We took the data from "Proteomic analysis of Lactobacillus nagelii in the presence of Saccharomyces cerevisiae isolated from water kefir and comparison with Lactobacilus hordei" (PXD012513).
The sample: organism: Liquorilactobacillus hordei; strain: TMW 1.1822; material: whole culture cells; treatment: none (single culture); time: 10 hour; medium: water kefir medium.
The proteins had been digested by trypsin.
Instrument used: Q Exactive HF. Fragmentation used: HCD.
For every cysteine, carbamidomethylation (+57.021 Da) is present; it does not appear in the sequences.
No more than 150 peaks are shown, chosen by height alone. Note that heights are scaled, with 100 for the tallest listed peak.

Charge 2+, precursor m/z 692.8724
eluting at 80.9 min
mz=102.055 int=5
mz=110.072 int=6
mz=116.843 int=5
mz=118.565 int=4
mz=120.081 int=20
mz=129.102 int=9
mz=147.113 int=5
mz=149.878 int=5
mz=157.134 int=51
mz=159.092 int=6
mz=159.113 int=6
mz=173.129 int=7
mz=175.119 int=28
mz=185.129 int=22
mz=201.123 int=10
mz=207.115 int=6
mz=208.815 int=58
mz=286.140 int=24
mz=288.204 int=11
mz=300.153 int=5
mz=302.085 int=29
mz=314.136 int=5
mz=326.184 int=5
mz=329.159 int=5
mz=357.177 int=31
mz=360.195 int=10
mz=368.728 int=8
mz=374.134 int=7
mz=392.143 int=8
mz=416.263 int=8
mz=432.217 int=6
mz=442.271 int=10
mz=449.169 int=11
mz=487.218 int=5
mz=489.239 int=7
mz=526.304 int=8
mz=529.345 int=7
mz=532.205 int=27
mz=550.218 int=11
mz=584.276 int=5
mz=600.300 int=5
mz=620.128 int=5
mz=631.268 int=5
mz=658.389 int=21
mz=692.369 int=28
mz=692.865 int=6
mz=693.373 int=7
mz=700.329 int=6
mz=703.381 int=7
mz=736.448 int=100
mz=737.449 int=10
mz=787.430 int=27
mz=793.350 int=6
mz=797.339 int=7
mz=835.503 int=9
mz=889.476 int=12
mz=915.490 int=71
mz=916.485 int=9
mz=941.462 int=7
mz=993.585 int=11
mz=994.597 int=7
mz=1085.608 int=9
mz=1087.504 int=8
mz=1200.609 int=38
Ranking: {"AIDGIQEELQIR": 0.99}
Calculated mass: 1383.7358 Da
Matched intensity: 39%
Bond coverage: 10 of 11
Residues the ladder does not order: A1-I2
Explained peaks:
| m/z | ion |
|---|---|
| 175.12 | y1 |
| 288.20 | y2 |
| 416.26 | y3 |
| 529.35 | y4 |
| 658.39 | y5 |
| 787.43 | y6 |
| 915.49 | y7 |
| 1085.61 | y9 |
| 1200.61 | y10 |
| 185.13 | b2 |
| 300.15 | b3 |
| 357.18 | b4 |
| 157.13 | a2 |
| 286.14 | int(IDG) |
| 102.06 | immonium E |